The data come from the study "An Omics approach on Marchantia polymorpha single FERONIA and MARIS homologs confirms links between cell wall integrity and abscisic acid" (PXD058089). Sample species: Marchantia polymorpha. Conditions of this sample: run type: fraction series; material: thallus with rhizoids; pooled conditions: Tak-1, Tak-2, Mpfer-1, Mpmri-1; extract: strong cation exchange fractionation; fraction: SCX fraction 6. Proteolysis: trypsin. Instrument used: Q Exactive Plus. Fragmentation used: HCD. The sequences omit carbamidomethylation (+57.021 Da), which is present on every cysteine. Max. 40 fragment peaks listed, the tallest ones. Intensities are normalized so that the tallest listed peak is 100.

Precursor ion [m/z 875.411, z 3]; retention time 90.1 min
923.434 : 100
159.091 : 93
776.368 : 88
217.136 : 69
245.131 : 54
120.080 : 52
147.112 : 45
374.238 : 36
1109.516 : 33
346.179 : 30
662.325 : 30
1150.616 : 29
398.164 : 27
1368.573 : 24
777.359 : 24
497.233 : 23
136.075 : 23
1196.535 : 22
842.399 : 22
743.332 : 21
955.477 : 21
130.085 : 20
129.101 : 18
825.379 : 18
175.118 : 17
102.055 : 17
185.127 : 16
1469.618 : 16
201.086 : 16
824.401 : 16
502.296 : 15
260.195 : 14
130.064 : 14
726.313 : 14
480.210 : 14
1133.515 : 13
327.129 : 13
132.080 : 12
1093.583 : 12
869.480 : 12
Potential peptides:
1. MLTPDNAVLAETGDSWFNCQNLK	secure
Modified residues: only the fixed ones
Formula: C113H174N30O38S2
Calculated monoisotopic mass: 2623.2047 Da
Explained intensity: 85%
Backbone bonds with an ion: 16 of 22
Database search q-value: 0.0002
Measured neutral mass: 2623.211 Da
Stretches of unproven order: M1-L2, P4-A7, A10-E11, G13-D14
Interpreted peaks: 102.055 = imm E | 120.080 = imm F | 129.101 = y1-H2O | 130.085 = y1-NH3 | 147.112 = y1 | 159.091 = imm W | 185.127 = int. LA | 201.086 = int. AE | 217.136 = a2 | 245.131 = b2 | 260.195 = y2 | 327.129 = int. PDN | 346.179 = b3 | 374.238 = y3 | 398.164 = int. PDNA | 497.233 = int. PDNAV | 502.296 = y4 | 662.325 = y5 | 726.313 = b7-NH3 | 743.332 = b7 | 776.368 = y6 | 824.401 = b8-H2O | 825.379 = b8-NH3 | 842.399 = b8 | 923.434 = y7 | 955.477 = b9 | 1109.516 = y8 | 1196.535 = y9 | 1368.573 = y11 | 1469.618 = y12